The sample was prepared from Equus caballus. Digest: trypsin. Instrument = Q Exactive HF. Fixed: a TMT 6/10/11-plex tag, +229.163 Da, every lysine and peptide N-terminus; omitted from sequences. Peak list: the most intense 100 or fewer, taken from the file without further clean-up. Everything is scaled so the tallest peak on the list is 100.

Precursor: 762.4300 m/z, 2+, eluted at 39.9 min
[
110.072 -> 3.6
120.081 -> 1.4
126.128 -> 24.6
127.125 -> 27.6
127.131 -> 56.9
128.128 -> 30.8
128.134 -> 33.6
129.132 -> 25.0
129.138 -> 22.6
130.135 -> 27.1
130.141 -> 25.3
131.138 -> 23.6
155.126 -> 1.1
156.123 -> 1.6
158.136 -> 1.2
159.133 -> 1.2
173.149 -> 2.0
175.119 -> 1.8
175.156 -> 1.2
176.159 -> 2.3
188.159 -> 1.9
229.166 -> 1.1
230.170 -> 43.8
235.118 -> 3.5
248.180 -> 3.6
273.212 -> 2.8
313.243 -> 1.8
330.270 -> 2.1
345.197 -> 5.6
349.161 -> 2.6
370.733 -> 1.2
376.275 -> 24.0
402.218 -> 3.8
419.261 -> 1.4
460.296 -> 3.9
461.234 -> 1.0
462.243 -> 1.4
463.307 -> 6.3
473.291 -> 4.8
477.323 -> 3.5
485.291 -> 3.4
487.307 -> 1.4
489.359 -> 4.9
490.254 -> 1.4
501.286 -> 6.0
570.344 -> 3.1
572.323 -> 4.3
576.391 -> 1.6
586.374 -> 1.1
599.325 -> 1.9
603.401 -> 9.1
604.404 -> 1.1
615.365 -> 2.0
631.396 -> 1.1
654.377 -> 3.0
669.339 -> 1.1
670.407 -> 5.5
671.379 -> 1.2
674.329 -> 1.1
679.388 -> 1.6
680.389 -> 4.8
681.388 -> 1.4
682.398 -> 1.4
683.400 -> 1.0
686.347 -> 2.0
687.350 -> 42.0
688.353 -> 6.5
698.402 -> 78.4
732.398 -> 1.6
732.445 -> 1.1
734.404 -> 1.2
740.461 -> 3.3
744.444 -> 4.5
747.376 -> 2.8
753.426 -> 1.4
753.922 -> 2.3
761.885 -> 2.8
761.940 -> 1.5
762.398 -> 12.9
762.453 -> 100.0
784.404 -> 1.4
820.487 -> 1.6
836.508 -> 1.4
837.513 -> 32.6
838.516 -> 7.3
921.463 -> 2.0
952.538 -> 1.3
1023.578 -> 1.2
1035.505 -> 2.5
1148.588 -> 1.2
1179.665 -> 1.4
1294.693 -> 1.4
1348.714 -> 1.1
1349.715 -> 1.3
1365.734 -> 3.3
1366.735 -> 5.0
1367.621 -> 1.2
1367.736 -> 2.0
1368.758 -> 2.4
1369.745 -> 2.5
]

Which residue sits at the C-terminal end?
Lysine (K)

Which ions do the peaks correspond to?
| m/z | ion |
|---|---|
| 110.072 | immonium H |
| 126.128 | reporter ion |
| 127.125 | reporter ion |
| 127.131 | reporter ion |
| 128.128 | reporter ion |
| 128.134 | reporter ion |
| 129.132 | reporter ion |
| 129.138 | reporter ion |
| 130.135 | reporter ion |
| 130.141 | reporter ion |
| 131.138 | reporter ion |
| 230.170 | tag ion |
| 345.197 | b1 |
| 349.161 | int(PHN) |
| 376.275 | y1 |
| 402.218 | b2 |
| 419.261 | y5^2 |
| 461.234 | b7^2 |
| 462.243 | int(PHNL) |
| 473.291 | a3 |
| 489.359 | y2 |
| 501.286 | b3 |
| 572.323 | b4 |
| 586.374 | y3-17 |
| 603.401 | y3 |
| 604.404 | y3 M+1 |
| 669.339 | b5-18 |
| 687.350 | b5 |
| 688.353 | b5 M+1 |
| 740.461 | y4 |
| 753.426 | precursor-18^2 |
| 753.922 | precursor-17^2 |
| 784.404 | b6 |
| 820.487 | y5-17 |
| 837.513 | y5 |
| 838.516 | y5 M+1 |
| 921.463 | b7 |
| 952.538 | y6 |
| 1023.578 | y7 |
| 1035.505 | b8 |
| 1148.588 | b9 |
| 1179.665 | y9 |

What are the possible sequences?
{"DGVADPHNLK": "secure, 99%"}

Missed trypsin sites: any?
None present.

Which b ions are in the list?
b1, b2, b3, b4, b5, b6, b7, b8 and b9.

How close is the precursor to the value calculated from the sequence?
Computed m/z 762.4327, giving -3.6 ppm error.

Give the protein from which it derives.
Fumarylacetoacetate hydrolase domain containing 2A (FAHD2A, A0A5F5PJB5), residues 224 to 233.